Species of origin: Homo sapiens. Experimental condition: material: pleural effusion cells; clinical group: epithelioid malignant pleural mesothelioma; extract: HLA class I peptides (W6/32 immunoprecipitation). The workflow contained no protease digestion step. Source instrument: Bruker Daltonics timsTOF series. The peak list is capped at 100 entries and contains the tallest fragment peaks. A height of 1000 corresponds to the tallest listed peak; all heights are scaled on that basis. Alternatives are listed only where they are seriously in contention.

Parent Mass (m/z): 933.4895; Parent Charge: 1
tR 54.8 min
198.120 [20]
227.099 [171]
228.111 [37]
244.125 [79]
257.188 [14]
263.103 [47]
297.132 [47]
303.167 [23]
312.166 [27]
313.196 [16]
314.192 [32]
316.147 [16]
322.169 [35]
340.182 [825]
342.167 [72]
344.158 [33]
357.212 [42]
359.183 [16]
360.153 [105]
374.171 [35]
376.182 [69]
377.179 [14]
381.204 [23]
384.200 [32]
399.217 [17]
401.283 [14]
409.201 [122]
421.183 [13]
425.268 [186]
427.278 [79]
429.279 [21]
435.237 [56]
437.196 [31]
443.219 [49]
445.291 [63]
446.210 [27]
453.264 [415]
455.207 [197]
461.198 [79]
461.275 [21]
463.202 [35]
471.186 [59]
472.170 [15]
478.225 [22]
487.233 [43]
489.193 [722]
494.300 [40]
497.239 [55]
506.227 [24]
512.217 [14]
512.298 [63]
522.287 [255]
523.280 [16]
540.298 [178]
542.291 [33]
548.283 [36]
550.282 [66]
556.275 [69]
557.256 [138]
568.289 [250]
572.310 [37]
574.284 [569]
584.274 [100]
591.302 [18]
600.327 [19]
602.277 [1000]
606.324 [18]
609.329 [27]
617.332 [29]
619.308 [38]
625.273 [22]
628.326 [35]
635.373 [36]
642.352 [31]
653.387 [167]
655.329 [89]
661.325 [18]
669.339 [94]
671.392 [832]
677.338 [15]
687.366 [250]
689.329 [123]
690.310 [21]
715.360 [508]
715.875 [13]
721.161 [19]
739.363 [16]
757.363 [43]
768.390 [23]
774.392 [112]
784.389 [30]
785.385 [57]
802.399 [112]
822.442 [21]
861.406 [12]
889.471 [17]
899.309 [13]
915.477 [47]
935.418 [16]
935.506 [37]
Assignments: 263.10 = b2 | 322.17 = internal PEL-H2O | 340.18 = internal PEL | 360.15 = b3 | 374.17 = internal FPE | 453.26 = internal PELL | 461.20 = a4 | 471.19 = b4-H2O | 489.19 = b4 | 540.30 = internal PELLS | 574.28 = a5 | 584.27 = b5-H2O | 602.28 = b5 | 653.39 = y6-H2O | 671.39 = y6 | 687.37 = a6 | 715.36 = b6 | 774.39 = a7 | 784.39 = b7-H2O | 802.40 = b7 | 915.48 = parent-H2O
First choice: DFPELLSL
How sure: 98%
Modified residues: none
Calculated mass: 932.4855 Da
Explained intensity: 62%
Cleavages seen: 6 of 7
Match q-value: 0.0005
From protein: Probable ATP-dependent RNA helicase DDX60-like (DDX60L, Q5H9U9)
Precursor neutral mass: 932.482 Da